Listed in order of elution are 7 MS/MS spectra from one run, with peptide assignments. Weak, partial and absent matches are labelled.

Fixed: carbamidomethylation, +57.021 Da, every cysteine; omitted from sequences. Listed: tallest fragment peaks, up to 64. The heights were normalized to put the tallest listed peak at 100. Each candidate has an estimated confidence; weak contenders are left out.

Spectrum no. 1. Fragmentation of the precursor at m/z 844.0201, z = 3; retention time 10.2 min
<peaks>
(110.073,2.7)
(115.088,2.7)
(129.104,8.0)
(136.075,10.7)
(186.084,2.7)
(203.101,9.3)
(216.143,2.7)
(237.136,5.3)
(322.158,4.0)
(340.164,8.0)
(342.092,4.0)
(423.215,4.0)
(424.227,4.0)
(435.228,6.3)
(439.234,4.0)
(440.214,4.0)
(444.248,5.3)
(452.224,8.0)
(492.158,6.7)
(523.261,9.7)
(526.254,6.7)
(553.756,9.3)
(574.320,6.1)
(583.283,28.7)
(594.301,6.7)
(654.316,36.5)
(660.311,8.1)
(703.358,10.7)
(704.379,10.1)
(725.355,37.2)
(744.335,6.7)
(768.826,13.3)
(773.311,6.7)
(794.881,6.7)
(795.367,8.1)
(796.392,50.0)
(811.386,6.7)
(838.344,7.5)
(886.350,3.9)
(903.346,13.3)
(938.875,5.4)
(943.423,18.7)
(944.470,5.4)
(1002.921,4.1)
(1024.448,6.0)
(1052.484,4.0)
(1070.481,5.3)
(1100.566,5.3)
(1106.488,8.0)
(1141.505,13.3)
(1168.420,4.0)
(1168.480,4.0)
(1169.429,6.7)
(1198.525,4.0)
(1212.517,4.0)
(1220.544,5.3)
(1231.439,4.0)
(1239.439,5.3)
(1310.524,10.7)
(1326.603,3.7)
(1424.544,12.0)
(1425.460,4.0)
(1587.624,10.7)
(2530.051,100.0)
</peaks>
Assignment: SKLDSES(ph)PDEAANYM(ox)AAAGSVHPS
Assignment confidence: fairly confident, 95%
Explained intensity: 52%
Assignments:
110.073,Imm-H
136.075,Imm-Y
203.101,y(2)
340.164,y(3)
439.234,y(4)
444.248,b(4)
526.254,y(5)
553.756,y(11)²⁺
583.283,y(6)
654.316,y(7)
660.311,b(6)
725.355,y(8)
796.392,y(9)
838.344,prec-NH3³⁺
903.346,b(16)²⁺
938.875,b(17)²⁺
943.423,y(10)
1070.481,b(10)-H3PO4
1106.488,y(11)
1141.505,b(11)-H3PO4
1168.420,b(10)
1212.517,b(12)-H3PO4
1220.544,y(12)
1310.524,b(12)
1326.603,b(13)-H3PO4
1424.544,b(13)
1587.624,b(14)

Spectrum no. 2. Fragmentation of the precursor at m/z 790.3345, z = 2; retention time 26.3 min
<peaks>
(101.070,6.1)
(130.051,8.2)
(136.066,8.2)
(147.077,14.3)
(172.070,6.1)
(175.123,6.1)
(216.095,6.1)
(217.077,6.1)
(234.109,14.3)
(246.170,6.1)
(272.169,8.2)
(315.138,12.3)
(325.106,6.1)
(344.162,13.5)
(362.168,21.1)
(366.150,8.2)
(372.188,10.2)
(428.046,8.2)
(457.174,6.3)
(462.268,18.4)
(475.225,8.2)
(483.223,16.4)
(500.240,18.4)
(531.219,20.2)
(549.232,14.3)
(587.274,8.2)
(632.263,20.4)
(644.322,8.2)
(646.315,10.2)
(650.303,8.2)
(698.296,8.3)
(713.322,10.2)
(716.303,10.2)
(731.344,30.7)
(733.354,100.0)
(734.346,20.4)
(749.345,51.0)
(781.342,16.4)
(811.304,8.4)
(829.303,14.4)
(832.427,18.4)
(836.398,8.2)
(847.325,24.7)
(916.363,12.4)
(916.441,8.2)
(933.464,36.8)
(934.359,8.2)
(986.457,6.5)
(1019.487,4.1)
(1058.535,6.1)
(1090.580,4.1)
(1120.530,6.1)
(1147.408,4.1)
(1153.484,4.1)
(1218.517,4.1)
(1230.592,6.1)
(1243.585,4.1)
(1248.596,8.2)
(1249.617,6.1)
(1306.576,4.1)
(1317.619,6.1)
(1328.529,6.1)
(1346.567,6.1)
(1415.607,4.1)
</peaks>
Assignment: SASS(ph)SFTVSGNLQSQ
Assignment confidence: tentative, 40%
Next best: SASSS(ph)FTVSGNLQSQ - doubtful, 25%; SAS(ph)SSFTVSGNLQSQ - doubtful, 20%; S(ph)ASSSFTVSGNLQSQ - doubtful, 15%
These differ only in where the modification sits.
Assignments for the first candidate:
101.070,Imm-Q
130.051,y(1)-NH3
147.077,y(1)
172.070,int GN
234.109,y(2)
362.168,y(3)
372.188,int SGNL
549.232,b(6)-H3PO4
646.315,y(6)
733.354,y(7)
749.345,b(8)-H3PO4
847.325,b(8)
916.441,y(9)-NH3
933.464,y(9)
934.359,b(9)
1120.530,b(12)-H3PO4
1218.517,b(12)
1248.596,b(13)-H3PO4
1346.567,b(13)

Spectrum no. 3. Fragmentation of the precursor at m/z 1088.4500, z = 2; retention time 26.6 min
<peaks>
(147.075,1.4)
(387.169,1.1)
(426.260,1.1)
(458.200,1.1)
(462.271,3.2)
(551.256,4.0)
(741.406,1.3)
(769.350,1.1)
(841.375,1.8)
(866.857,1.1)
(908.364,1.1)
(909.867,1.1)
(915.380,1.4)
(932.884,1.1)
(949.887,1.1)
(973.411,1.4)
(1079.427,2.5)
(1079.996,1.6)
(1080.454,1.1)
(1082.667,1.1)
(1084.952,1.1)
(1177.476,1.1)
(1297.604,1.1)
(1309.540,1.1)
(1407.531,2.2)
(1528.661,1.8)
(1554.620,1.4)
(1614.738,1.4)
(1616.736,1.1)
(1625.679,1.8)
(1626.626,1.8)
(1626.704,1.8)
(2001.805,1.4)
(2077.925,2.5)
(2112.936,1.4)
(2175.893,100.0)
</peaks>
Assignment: SSGPS(ph)PPRSEDTEFAGM(ox)SLQ
Assignment confidence: doubtful, 30%
Next best: SSGPSPPRSEDT(ph)EFAGM(ox)SLQ - doubtful, 10%; SSGPSPPRS(ph)EDTEFAGM(ox)SLQ - doubtful, 10%; S(ph)SGPSPPRSEDTEFAGM(ox)SLQ - doubtful, 5%
These differ only in where the modification sits.
Assignments for the first candidate:
147.075,y(1)
551.256,y(5)
769.350,y(7)
909.867,b(18)-H3PO4²⁺
915.380,b(9)-H2O
1079.427,prec-H2O²⁺
1309.540,b(13)-H3PO4
1407.531,b(13)
1554.620,b(14)
1616.736,y(15)-CH4SO
1625.679,b(15)
2001.805,y(18)

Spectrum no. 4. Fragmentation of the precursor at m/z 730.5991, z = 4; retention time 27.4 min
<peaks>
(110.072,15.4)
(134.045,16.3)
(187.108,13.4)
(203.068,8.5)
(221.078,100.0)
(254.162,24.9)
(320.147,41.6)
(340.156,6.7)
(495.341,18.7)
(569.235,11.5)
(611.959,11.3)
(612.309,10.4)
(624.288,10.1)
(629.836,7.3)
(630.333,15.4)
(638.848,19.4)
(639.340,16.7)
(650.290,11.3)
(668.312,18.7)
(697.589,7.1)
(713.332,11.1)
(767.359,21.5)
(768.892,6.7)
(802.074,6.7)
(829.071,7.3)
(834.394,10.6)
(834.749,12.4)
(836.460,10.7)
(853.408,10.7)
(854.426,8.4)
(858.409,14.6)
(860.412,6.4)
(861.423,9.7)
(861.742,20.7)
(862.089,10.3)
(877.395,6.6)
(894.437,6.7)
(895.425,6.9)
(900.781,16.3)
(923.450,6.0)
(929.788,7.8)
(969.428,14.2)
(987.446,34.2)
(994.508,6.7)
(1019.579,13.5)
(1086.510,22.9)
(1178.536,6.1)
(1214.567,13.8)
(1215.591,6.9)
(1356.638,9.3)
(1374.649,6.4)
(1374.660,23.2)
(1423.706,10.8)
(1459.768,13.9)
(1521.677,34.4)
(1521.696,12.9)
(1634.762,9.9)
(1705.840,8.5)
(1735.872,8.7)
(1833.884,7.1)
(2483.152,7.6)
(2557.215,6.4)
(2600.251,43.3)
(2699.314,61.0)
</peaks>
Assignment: RPLKPS(ph)RSDAADM(ox)LAQVESNHTVVSD
Assignment confidence: tentative, 50%
Next best: RPLKPSRS(ph)DAADM(ox)LAQVESNHTVVSD - tentative, 50%
These differ only in where the modification sits.
Assignments for the first candidate:
110.072,Imm-H
134.045,y(1)
187.108,int VS
203.068,y(2)-H2O
221.078,y(2)
254.162,b(2)
320.147,y(3)
495.341,b(4)
611.959,b(16)³⁺
638.848,b(12)-H3PO4²⁺
768.892,b(14)-H3PO4²⁺
834.394,b(22)³⁺
853.408,b(15)²⁺
858.409,y(8)
969.428,y(9)-H2O
987.446,y(9)
1019.579,b(9)-H3PO4
1086.510,y(10)
1214.567,y(11)
1356.638,b(12)-H2O
1374.649,b(12)
1423.706,b(13)-H3PO4
1521.696,b(13)
1634.762,b(14)
1705.840,b(15)
1735.872,b(16)-H3PO4
1833.884,b(16)
2483.152,b(22)-H2O
2600.251,b(23)
2699.314,b(24)

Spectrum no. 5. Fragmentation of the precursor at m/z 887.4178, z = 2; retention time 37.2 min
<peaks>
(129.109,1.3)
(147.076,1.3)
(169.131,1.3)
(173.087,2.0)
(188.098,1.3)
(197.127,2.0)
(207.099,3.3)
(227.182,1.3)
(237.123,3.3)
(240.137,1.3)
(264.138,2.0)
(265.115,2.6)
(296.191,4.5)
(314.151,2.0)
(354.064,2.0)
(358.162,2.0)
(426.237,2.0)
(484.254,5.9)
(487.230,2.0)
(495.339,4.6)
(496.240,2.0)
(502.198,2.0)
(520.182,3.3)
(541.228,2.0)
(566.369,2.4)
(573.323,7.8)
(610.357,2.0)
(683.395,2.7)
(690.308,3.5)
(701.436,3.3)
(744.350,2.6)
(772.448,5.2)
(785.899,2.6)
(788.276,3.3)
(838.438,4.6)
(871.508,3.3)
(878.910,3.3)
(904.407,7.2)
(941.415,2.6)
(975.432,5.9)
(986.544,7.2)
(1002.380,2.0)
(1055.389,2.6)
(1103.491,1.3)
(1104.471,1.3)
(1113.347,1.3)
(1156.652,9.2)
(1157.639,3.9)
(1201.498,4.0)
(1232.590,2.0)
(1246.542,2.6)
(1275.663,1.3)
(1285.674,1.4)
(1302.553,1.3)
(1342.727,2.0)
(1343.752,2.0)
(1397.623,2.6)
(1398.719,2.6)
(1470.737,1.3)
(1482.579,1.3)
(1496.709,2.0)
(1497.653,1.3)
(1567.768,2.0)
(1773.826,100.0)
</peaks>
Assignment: TYS(ph)GEGLDVAKPVVATS
Assignment confidence: fairly confident, 85%
Next best: T(ph)YSGEGLDVAKPVVATS - doubtful, 15%
These differ only in where the modification sits.
Explained intensity: 71%
Assignments for the first candidate:
207.099,y(2)
237.123,a(2)
265.115,b(2)
573.323,y(6)
683.395,y(7)-H2O
690.308,b(7)-H3PO4
772.448,y(8)
785.899,b(16)-H3PO4²⁺
788.276,b(7)
838.438,prec-H3PO4²⁺
871.508,y(9)
878.910,prec-NH3²⁺
904.407,b(9)-H3PO4
975.432,b(10)-H3PO4
986.544,y(10)
1002.380,b(9)
1055.389,b(10)-H2O
1156.652,y(12)
1201.498,b(11)
1285.674,y(13)
1342.727,y(14)
1397.623,b(13)
1398.719,b(14)-H3PO4
1496.709,b(14)
1567.768,b(15)
1773.826,prec

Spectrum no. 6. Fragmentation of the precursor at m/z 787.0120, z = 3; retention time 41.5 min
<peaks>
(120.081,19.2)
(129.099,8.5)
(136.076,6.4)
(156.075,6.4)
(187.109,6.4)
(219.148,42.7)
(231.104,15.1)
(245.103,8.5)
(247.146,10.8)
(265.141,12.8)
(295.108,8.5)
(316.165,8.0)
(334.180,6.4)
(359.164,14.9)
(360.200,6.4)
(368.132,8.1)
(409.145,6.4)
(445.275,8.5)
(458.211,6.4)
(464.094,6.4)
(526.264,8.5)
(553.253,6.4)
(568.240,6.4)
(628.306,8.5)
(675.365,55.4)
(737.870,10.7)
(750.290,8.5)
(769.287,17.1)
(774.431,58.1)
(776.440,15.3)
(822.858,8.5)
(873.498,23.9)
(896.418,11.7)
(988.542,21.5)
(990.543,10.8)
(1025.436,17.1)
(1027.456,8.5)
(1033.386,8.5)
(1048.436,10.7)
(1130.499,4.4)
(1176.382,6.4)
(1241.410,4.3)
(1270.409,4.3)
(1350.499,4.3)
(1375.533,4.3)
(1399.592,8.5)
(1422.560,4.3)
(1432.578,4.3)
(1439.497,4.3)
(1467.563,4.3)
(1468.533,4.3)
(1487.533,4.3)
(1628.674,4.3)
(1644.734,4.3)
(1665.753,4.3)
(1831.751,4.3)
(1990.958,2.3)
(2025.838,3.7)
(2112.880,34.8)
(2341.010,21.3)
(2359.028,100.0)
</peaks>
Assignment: VFSSM(ox)FGSSCNEDVVTEQVAK with a sodium ion in place of a proton (+21.982 Da) (unlocalised)
Assignment confidence: fairly confident, 90%
Assignments:
120.081,Imm-F
219.148,a(2)
247.146,b(2)
295.108,int M(ox)F
316.165,b(3)-H2O
334.180,b(3)
445.275,y(4)
568.240,b(5)
675.365,y(6)
774.431,y(7)
822.858,y(15)²⁺
873.498,y(8)
988.542,y(9)
1048.436,y(19)-NH3²⁺
1468.533,b(13)-H2O
1644.734,y(15)
2025.838,y(18)
2112.880,y(19)

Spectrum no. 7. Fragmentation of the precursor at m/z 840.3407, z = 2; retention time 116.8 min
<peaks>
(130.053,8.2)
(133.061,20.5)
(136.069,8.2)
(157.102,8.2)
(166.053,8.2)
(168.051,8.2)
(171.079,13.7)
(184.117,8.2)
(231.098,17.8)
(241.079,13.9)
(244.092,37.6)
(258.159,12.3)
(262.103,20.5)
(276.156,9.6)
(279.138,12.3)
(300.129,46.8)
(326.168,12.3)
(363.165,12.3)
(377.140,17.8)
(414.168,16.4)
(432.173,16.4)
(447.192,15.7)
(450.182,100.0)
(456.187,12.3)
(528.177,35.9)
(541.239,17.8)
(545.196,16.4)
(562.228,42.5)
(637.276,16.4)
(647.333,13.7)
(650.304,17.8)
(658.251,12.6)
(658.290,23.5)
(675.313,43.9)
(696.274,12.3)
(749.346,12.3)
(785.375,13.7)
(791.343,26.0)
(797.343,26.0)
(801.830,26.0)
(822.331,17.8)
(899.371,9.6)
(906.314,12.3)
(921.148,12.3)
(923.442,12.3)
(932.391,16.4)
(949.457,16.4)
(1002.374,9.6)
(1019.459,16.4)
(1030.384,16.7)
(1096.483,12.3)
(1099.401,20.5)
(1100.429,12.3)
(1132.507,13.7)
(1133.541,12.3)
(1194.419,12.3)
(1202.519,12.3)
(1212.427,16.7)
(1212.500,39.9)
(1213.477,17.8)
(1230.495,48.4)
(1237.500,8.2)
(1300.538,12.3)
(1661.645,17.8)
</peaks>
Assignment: LETVDS(ph)GTM(ox)SISTEN
Assignment confidence: tentative, 50%
Next best: LET(ph)VDSGTM(ox)SISTEN - doubtful, 20%
These differ only in where the modification sits.
Assignments for the first candidate:
133.061,y(1)
244.092,y(2)-H2O
262.103,y(2)
326.168,b(3)-H2O
432.173,y(4)-H2O
450.182,y(4)
650.304,y(6)
785.375,b(8)-H3PO4
791.343,prec-H3PO4²⁺
797.343,y(7)
932.391,b(9)-H3PO4
1030.384,b(9)
1099.401,b(10)-H2O
1132.507,b(11)-H3PO4
1212.500,b(11)-H2O
1230.495,b(11)

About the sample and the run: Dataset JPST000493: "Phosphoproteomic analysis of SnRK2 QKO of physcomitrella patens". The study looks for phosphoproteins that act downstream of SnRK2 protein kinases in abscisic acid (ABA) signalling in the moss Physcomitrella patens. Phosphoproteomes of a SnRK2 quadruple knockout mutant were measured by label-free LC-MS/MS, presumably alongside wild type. Experimental condition: organism: Physcomitrella patens. Digestion enzyme: trypsin. Measurements were performed with TripleTOF 5600 as the instrument.